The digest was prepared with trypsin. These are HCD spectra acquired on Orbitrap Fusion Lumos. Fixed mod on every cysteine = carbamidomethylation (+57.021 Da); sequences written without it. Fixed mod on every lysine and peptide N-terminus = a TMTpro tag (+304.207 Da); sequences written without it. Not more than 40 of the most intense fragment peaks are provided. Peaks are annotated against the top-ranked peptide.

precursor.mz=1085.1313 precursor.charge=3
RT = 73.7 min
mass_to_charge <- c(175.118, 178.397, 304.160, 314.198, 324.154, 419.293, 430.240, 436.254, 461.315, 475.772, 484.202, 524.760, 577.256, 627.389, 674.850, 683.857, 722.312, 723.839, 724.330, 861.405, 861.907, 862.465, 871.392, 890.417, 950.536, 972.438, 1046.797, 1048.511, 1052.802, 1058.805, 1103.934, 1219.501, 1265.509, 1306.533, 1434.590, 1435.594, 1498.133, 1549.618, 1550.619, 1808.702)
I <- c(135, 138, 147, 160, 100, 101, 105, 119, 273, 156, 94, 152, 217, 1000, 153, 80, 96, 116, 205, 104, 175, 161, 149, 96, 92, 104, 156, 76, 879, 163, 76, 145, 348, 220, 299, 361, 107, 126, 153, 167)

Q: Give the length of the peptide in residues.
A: A total of 25 residues.

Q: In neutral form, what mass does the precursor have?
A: That works out to 3252.372 Da: (m/z − 1.00728) × 3.

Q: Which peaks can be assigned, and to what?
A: 175.118 [y1+]; 304.160 [y2+]; 314.198 [b3-H3PO4++]; 324.154 [PPE internal]; 461.315 [b1+]; 475.772 [b6-H3PO4++]; 524.760 [b6++]; 577.256 [y5+]; 627.389 [b3-H3PO4+]; 674.850 [b9-H3PO4++]; 722.312 [PPEPWD internal]; 723.839 [b9++]; 724.330 [y6+]; 861.405 [b12-H3PO4++]; 861.907 [b12-H3PO4++ 13C]; 871.392 [y7+]; 950.536 [b6-H3PO4+]; 972.438 [y8+]; 1048.511 [b6+]; 1219.501 [y10+]; 1306.533 [y11+]; 1434.590 [y13+]; 1435.594 [y13+ 13C]; 1549.618 [y14+]; 1550.619 [y14+ 13C]

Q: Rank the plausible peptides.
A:
  RPS[Phospho]PPEPWDEEDGASCSTFFGSEER (very high)

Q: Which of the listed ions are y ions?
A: y1, y2, y5, y6, y7, y8, y10, y11, y13 and y14.

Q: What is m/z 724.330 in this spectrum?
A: m/z 724.330 is identified as y6+, representing the last 6 residues (FGSEER), charge 1+.